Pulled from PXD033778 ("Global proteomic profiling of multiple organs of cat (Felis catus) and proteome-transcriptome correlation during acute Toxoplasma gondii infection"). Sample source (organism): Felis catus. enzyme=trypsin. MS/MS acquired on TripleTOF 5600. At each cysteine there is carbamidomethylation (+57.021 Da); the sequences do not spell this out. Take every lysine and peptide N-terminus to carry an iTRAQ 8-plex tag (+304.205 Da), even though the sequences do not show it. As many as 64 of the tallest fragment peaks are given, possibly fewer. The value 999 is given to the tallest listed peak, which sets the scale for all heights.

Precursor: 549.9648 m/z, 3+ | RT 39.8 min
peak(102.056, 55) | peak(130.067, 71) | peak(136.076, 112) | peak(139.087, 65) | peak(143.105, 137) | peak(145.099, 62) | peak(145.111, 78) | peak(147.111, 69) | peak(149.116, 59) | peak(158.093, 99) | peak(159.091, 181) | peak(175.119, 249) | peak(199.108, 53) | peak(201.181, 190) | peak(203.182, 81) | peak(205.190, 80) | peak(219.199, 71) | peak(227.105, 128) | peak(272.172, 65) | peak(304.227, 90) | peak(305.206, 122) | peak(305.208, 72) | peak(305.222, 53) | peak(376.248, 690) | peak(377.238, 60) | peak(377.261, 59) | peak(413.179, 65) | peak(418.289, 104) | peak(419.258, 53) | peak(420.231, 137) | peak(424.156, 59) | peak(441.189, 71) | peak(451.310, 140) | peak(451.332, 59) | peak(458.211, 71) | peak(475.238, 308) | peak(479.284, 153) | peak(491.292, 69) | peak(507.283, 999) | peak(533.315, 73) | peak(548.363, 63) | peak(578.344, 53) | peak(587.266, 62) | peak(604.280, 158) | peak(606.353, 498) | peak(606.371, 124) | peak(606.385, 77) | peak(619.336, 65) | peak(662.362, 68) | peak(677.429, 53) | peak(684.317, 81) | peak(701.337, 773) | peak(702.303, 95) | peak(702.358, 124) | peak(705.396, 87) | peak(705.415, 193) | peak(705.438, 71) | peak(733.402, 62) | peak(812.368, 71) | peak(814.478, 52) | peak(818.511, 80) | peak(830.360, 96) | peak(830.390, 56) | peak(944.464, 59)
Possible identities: {"AMVVLEPEWNR": 0.99}
Calculated mass: 1646.8757 Da
Precursor mass error: -1.9 ppm
Explained intensity: 54%
Neutral mass: 1646.873 Da
Residues the ladder does not order: W9-N10
Fragment matches:
  175.119 y1
  475.238 y3
  604.280 y4
  701.337 y5
  830.390 y6
  376.248 b1
  507.283 b2
  606.353 b3
  705.438 b4
  818.511 b5
  158.093 y1-17
  458.211 y3-17
  587.266 y4-17
  684.317 y5-17
  812.368 y6-18
  677.429 a4
  413.179 PEW internal
  102.056 immonium E
  159.091 immonium W